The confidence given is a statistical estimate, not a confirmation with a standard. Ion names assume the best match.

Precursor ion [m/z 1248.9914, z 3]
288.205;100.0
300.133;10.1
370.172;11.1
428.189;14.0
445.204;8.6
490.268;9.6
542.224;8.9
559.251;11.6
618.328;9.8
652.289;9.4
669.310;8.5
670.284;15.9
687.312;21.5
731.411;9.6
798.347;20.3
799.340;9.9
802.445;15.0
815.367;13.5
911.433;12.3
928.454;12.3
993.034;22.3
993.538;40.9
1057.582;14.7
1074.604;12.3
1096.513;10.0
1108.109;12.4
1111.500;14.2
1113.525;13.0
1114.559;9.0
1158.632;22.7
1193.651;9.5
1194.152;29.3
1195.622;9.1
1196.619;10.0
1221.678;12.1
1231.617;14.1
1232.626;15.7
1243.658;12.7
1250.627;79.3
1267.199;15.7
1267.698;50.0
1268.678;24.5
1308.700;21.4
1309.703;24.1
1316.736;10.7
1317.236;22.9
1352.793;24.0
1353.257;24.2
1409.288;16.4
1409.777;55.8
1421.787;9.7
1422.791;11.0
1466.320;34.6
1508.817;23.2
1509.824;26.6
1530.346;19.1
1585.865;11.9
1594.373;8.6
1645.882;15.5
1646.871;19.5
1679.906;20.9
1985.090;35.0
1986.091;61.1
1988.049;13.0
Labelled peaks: 288.205 is y2, 490.268 is y4, 618.328 is y5, 731.411 is y6, 802.445 is y7, 1074.604 is y9, 1221.678 is y10, 1308.700 is y11, 1421.787 is y12, 1508.817 is y13, 1645.882 is y14, 993.034 is y17^2+, 1193.651 is y21^2+, 1267.199 is y22^2+, 445.204 is b5, 559.251 is b6, 687.312 is b7, 815.367 is b8, 928.454 is b9, 1113.525 is b11, 1057.582 is y9-NH3, 370.172 is b4-H2O, 542.224 is b6-NH3, 669.310 is b7-H2O, 670.284 is b7-NH3, 798.347 is b8-NH3, 911.433 is b9-NH3, 1096.513 is b11-NH3, 300.133 is internal QGN, 428.189 is internal QGNQ, 993.538 is y17^2+ isotope, 1309.703 is y11 isotope, 1422.791 is y12 isotope, 1509.824 is y13 isotope, 1646.871 is y14 isotope
Best hit: SATQGNQQINAVFATTKPEIHSLSFSK(cam)ALQSDLR [0.75]
Precursor neutral mass: 3743.952 Da

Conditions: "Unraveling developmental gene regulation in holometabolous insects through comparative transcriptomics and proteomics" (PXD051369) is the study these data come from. The sample was sourced from Bombyx mori. Sample details: material: whole animal; time: egg, freshly laid (white); stage: egg. Proteins were digested with trypsin. Fragmentation was carried out by HCD, with Orbitrap Exploris 480 as the instrument.